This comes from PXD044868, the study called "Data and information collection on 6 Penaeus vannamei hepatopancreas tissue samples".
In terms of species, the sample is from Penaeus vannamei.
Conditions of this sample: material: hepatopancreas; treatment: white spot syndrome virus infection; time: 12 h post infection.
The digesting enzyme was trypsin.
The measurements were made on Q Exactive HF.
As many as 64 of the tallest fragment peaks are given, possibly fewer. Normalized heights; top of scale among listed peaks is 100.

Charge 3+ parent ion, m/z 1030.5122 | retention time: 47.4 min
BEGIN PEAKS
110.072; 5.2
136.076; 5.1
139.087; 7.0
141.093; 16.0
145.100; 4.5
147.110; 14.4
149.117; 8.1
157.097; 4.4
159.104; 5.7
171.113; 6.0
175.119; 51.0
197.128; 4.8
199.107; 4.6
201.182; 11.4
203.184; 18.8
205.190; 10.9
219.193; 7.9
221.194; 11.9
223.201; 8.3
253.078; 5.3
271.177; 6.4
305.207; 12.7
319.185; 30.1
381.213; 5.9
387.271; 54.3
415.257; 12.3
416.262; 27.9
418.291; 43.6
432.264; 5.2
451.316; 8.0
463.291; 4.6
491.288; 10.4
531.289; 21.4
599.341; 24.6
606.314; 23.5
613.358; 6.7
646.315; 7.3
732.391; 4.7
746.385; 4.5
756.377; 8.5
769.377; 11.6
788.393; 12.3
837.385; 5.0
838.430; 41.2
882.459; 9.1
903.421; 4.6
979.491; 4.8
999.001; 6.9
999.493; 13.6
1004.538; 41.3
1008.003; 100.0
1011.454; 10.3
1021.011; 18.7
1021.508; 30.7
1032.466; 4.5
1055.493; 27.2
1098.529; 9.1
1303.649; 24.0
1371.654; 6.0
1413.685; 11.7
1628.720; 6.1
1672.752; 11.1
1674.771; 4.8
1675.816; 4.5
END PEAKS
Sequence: (itraq8)-WDYITDVTDPNK(itraq8)EDAAN(deam)DAAVR picked at isotope +1
Chance of being right: 0.90
Lower-ranked matches: -
Modified residues: an iTRAQ 8-plex tag on the N-terminus, an iTRAQ 8-plex tag on K12 and deamidation on N17; Monoisotopic mass: 3087.5246 Da; Matched intensity: 27%; Neutral mass: 3088.515 Da (M+1 peak)
Annotation: y1 (175.119), y4 (416.262), y5 (531.289), y6 (646.315), y8 (788.393), y9 (903.421), y10 (1032.466), y13 2+ (838.430), b1 (491.288), b2 (606.314), b3 (769.377), b4 (882.459), b6 (1098.529), b9 (1413.685), a1 (463.291), imm. Y (136.076)